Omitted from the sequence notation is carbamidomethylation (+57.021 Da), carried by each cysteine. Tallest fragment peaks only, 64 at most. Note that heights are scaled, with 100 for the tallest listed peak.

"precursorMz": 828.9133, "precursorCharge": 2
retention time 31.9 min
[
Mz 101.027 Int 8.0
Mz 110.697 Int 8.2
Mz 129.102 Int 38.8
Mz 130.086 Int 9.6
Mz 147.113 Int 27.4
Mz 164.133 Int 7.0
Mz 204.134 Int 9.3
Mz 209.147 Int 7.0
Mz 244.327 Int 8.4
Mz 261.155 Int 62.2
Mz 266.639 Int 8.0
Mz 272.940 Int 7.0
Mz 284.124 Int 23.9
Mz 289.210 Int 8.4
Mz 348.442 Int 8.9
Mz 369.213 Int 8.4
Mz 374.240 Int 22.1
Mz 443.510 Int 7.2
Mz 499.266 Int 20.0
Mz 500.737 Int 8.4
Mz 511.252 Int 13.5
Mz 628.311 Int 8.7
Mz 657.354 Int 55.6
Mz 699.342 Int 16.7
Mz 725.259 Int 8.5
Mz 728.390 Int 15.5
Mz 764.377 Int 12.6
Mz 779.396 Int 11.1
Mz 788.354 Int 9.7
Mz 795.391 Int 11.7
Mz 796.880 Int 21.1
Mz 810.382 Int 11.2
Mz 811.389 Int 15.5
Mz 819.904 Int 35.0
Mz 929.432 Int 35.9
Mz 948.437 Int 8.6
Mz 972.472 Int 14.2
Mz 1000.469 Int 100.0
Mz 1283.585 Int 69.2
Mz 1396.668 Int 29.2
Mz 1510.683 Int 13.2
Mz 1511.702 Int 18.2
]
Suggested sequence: LRNDEATEAPGEINK (firm)
Modifications: none | Chemical formula: C68H113N21O27 | Calculated mass: 1655.8115 Da | Backbone bonds with an ion: 8 of 14 | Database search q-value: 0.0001 | Order not shown by the fragments: L1-D4, T7-E8, P10-E12
Peak annotations: 129.102 [y1-H2O], 130.086 [y1-NH3], 147.113 [y1], 261.155 [y2], 284.124 [internal-PGE], 374.240 [y3], 499.266 [b4], 500.737 [b9^2], 511.252 [internal-PGEIN], 628.311 [b5], 657.354 [y6], 699.342 [b6], 728.390 [y7], 819.904 [precursor-H2O^2], 929.432 [b8], 972.472 [a9], 1000.469 [b9], 1283.585 [b12], 1396.668 [b13]

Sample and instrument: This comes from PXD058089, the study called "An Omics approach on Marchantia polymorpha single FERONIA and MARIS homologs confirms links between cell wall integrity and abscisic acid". Taxon: Marchantia polymorpha. Sample details: run type: fraction series; material: thallus with rhizoids; pooled conditions: Tak-1, Tak-2, Mpfer-1, Mpmri-1; extract: strong cation exchange fractionation; fraction: SCX fraction 7. The protease used was trypsin. How were the spectra acquired? On Q Exactive Plus, using HCD.